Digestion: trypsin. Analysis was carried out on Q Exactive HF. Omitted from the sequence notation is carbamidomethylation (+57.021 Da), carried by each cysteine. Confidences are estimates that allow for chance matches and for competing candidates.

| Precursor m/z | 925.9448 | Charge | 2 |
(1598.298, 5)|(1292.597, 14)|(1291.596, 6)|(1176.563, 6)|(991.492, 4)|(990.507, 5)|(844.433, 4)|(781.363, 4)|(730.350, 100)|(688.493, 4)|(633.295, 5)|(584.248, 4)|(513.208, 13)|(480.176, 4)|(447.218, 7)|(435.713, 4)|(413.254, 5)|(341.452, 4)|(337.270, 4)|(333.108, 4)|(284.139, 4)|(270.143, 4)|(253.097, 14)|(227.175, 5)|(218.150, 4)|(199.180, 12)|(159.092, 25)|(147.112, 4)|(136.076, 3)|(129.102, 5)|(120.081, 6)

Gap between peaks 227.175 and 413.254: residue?
They sit 186.079 apart, and that matches tryptophan (W) (residue mass 186.079).

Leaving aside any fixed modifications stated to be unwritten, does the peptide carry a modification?
Yes, it has oxidation on M4.

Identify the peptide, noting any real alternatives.
LIWM[+15.9949]DGEFIPWNDAK, almost certain, 99%

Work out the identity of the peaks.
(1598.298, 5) [unassigned]|(1292.597, 14) [unassigned]|(1291.596, 6) [y11]|(1176.563, 6) [y10]|(991.492, 4) [unassigned]|(990.507, 5) [y8]|(844.433, 4) [unassigned]|(781.363, 4) [unassigned]|(730.350, 100) [y6]|(688.493, 4) [unassigned]|(633.295, 5) [y5]|(584.248, 4) [internal-PWNDA]|(513.208, 13) [internal-PWND]|(480.176, 4) [unassigned]|(447.218, 7) [y4]|(435.713, 4) [unassigned]|(413.254, 5) [b3]|(341.452, 4) [unassigned]|(337.270, 4) [unassigned]|(333.108, 4) [unassigned]|(284.139, 4) [internal-PW]|(270.143, 4) [unassigned]|(253.097, 14) [unassigned]|(227.175, 5) [b2]|(218.150, 4) [y2]|(199.180, 12) [a2]|(159.092, 25) [Imm-W]|(147.112, 4) [y1]|(136.076, 3) [unassigned]|(129.102, 5) [y1-H2O]|(120.081, 6) [Imm-F]

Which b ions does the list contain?
b2 and b3.